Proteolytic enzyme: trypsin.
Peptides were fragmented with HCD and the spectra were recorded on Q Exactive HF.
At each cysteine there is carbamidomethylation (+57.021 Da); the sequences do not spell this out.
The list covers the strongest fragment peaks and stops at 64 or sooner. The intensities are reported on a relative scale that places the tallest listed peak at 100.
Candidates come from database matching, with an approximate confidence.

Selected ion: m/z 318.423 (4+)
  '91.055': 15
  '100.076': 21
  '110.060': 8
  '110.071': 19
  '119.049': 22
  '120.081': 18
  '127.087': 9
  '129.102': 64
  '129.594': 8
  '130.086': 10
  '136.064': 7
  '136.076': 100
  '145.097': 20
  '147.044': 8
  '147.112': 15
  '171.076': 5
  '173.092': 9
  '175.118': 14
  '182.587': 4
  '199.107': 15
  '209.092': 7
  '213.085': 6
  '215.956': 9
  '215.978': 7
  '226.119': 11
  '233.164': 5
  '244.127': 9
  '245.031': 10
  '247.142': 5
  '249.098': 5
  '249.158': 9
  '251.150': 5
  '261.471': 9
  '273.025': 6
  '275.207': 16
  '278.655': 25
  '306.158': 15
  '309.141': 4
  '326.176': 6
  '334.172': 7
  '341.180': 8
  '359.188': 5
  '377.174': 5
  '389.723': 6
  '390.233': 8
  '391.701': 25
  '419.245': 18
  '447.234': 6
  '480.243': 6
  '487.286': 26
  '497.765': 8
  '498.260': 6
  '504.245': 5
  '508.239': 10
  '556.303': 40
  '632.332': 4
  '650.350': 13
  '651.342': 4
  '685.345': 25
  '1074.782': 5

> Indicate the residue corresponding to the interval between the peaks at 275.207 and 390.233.
gap=115.026; residue=aspartate (D); residue mass=115.027

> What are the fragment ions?
ion	m/z
y1	147.11
y2	275.21
y3	390.23
y4	487.29
y5	650.35
y6++	389.72
y7++	447.23
y8++	497.77
y1-H2O	129.10
y1-NH3	130.09
y2-NH3++	129.59
y5-H2O	632.33
a2	249.16
int(PDK)	341.18
int(DKYP)	504.25
int(TDKY)	508.24
imm(Y)	136.08

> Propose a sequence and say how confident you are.
#1 YITDKYPDKK, secure

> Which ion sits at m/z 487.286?
Identity of m/z 487.286: y4 - the last 4 residues (PDKK), charge 1+.

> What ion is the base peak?
m/z 136.076 is due to imm(Y), that is, the immonium ion of tyrosine.

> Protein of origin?
Carbonate dehydratase (PBR_2726, D8DXA3), residues 21 to 30.

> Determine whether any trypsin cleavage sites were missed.
2, namely after K5 and K9.